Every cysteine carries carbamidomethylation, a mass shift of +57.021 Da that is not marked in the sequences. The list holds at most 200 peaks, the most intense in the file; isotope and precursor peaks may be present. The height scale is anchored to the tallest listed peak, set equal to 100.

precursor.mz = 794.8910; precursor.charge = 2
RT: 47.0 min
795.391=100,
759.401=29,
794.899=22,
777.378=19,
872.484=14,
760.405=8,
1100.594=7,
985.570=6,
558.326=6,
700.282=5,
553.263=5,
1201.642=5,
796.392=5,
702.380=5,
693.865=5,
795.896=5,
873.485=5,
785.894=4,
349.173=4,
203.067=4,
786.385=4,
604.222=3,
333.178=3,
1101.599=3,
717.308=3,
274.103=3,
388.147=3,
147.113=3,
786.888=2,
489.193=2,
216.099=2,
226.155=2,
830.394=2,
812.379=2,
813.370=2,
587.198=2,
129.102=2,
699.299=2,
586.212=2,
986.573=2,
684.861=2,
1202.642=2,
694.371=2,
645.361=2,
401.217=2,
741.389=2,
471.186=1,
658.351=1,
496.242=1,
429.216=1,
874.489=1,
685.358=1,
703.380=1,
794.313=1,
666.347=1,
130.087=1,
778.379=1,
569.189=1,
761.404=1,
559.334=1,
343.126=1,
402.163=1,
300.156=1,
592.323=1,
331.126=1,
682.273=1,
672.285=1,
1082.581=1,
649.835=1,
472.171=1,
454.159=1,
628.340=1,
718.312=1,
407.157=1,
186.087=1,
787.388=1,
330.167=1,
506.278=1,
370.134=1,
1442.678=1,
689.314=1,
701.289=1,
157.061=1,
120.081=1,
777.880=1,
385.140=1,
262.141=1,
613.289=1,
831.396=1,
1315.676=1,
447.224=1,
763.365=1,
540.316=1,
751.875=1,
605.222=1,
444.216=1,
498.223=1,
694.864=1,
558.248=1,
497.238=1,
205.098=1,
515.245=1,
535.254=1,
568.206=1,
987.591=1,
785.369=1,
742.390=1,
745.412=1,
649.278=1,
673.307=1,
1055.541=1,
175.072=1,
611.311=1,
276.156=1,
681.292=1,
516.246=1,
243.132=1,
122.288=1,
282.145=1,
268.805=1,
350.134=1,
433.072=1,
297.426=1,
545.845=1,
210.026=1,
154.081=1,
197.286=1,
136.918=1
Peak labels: y1 = 147.11; y2 = 276.16; y3 = 333.18; y5 = 558.33; y6 = 645.36; y7 = 702.38; y8 = 759.40; y9 = 872.48; y10 = 985.57; y11 = 1100.59; y12 = 1201.64; y13 = 1315.68; y13²⁺ = 658.35; y14²⁺ = 693.87; b2 = 203.07; b3 = 274.10; b4 = 388.15; b5 = 489.19; b6 = 604.22; b7 = 717.31; b8 = 830.39; b15 = 1442.68; y1-H2O = 129.10; y1-NH3 = 130.09; y5-H2O = 540.32; y8-H2O = 741.39; y11-H2O = 1082.58; y12-H2O²⁺ = 592.32; y13-NH3²⁺ = 649.84; y14-H2O²⁺ = 684.86; b4-H2O = 370.13; b5-H2O = 471.19; b5-NH3 = 472.17; b6-H2O = 586.21; b6-NH3 = 587.20; b7-H2O = 699.30; b7-NH3 = 700.28; b8-H2O = 812.38; b8-NH3 = 813.37; a2 = 175.07; a7 = 689.31; parent-H2O²⁺ = 785.89; parent-NH3²⁺ = 786.39; parent²⁺ = 794.90; int AN = 186.09; int NT = 216.10; int PK = 226.16; int TDL = 330.17; int NTD = 331.13; int DANT = 402.16; y5+i = 559.33; b6+i = 605.22; y14-H2O²⁺+i = 685.36; y14²⁺+i = 694.37; b7-NH3+i = 701.29; y7+i = 703.38; b7+i = 718.31; y8-H2O+i = 742.39; y8+i = 760.41; y8+2i = 761.40; parent-NH3²⁺+i = 786.89; parent-NH3²⁺+2i = 787.39; b8+i = 831.40; y9+i = 873.49; y9+2i = 874.49; y10+i = 986.57; y11+i = 1101.60; y12+i = 1202.64
Suggested sequence: SDANTDLIGGSPKGEK (prob. 0.90)
Modified residues: none
Formula: C65H109N19O27
Matched intensity: 55%
Bonds covered: 13 of 15
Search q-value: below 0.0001
Neutral mass: 1587.767 Da
Order not fixed by the main ion series: S1-D2, P12-K13

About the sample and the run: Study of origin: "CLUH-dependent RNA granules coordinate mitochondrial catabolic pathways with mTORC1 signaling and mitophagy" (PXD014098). Taxon: Mus musculus. Sample conditions: material: primary hepatocytes; genotype: liver-specific Cluh knockout. For digestion, trypsin was used. How were the spectra acquired? On Q Exactive, using HCD.